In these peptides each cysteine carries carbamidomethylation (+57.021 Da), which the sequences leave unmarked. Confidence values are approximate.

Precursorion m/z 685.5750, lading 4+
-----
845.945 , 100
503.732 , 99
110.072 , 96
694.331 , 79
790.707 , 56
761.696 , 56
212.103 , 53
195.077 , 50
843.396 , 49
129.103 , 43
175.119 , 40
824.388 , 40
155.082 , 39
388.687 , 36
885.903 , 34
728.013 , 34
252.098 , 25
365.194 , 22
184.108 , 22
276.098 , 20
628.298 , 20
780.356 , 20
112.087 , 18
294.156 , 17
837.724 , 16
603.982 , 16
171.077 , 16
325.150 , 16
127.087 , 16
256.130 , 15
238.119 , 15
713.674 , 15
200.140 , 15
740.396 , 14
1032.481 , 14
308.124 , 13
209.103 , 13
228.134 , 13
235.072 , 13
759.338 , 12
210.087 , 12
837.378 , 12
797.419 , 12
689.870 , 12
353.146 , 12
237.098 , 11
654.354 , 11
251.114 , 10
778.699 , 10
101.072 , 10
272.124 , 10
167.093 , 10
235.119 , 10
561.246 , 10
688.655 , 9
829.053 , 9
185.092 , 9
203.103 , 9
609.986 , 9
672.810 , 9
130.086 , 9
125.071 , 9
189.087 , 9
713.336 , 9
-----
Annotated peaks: 175.119 -> y1 +R | 388.687 -> y6^2 | 503.732 -> y8^2 +TE | 561.246 -> y9^2 +D | 780.356 -> y14^2 | 837.378 -> y15^2 +N | 885.903 -> y16^2 +P | 694.331 -> y19^3 +PGR | 728.013 -> y20^3 +T | 761.696 -> y21^3 +T | 790.707 -> y22^3 +S | 824.388 -> y23^3 +T | 843.396 -> y24^3 +G | 212.103 -> b2 +NP | 628.298 -> y5-NH3 | 759.338 -> y6-NH3 | 1032.481 -> y19-NH3^2 | 195.077 -> b2-NH3 | 251.114 -> b3-H2O | 252.098 -> b3-NH3 | 353.146 -> b4-NH3 | 184.108 -> a2 | 127.087 -> int. PG-CO | 155.082 -> int. PG | 171.077 -> int. TS-H2O | 185.092 -> int. TT-H2O | 189.087 -> int. TS | 200.140 -> int. VQ-CO | 203.103 -> int. TT | 228.134 -> int. VQ | 238.119 -> int. PGT-H2O | 256.130 -> int. PGT | 101.072 -> Q immonium | 112.087 -> R-NH3 immonium
Likeliest peptide: NPGTSTTPGRPNPGGVQDTEMGPCRR [confident, 99%]
Molecular formula: C109H179N39O40S2
Theoretical neutral mass: 2738.2613 Da
Precursor error: +3.5 ppm
Matched intensity: 63%
Cleavages seen: 13 of 25
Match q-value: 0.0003
Observed mass: 2738.271 Da
Order not fixed by the main ion series: N1-P2, P8-R10, P13-Q17, T19-E20, M21-R25

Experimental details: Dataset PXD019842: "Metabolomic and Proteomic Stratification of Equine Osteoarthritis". The sample under study is from Equus caballus. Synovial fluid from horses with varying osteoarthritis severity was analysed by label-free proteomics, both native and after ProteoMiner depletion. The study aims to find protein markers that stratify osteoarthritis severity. Sample details: material: synovial fluid; extract: native (no depletion). Proteins were subjected to digestion with trypsin. Acquired on Q Exactive.